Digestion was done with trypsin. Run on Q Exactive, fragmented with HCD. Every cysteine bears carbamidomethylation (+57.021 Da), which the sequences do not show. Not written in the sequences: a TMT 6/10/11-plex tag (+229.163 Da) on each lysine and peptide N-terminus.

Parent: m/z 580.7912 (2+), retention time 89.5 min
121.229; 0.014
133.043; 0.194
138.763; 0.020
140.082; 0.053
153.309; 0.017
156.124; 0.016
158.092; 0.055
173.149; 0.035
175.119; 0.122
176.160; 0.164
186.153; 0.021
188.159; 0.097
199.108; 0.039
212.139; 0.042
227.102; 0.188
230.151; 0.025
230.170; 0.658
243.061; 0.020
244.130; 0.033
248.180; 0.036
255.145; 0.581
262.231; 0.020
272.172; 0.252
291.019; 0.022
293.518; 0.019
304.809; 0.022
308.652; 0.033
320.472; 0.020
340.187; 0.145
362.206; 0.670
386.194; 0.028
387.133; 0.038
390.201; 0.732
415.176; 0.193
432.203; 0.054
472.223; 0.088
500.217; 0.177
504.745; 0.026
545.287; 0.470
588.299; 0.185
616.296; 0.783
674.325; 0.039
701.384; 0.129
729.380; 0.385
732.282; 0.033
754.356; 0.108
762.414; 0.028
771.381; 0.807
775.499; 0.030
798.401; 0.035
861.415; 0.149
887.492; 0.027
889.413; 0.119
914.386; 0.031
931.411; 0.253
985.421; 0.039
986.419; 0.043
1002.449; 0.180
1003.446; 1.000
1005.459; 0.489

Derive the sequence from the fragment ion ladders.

The precursor's neutral mass is 1159.568 Da, given m/z 580.7912 and charge 2+.

Reading from the C-terminal end, the y series starts at water plus a proton (19.018):
y1 175.119: +156.101 = R
y2 272.172: +97.053 = P
y3 432.203: +160.031 = C(+57.02)
y4 545.287: +113.084 = L/I
y5 674.325: +129.038 = E
y6 771.381: +97.056 = P
What remains between the final y ion and the whole peptide (MH+)? 389.19 = C(+57.02) with the terminal +229.16

b series | from N-terminus | start H+ (1.007):
b1 390.201: +389.194 = C(+57.02) with the terminal +229.16
b3 616.296: +226.095 = a mass that would fit E + P
b4 729.380: +113.084 = L/I
b5 889.413: +160.033 = C(+57.02)
Beyond the last b ion, up to the whole peptide (MH+, less water): 253.15 = a mass that would fit P + R

Matched to CPELCPR, 1159.568 Da calc. The ladders do not distinguish L from I.

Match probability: 99%
Assignments: 175.119 y1; 272.172 y2; 432.203 y3; 545.287 y4; 674.325 y5; 771.381 y6; 386.194 y6²⁺; 390.201 b1; 616.296 b3; 729.380 b4; 889.413 b5; 158.092 y1-NH3; 255.145 y2-NH3; 415.176 y3-NH3; 754.356 y6-NH3; 362.206 a1; 588.299 a3; 701.384 a4; 861.415 a5; 199.108 int. PE-CO; 227.102 int. PE; 340.187 int. PEL; 500.217 int. PELC; 133.043 immonium C(cam); 230.170 whole tag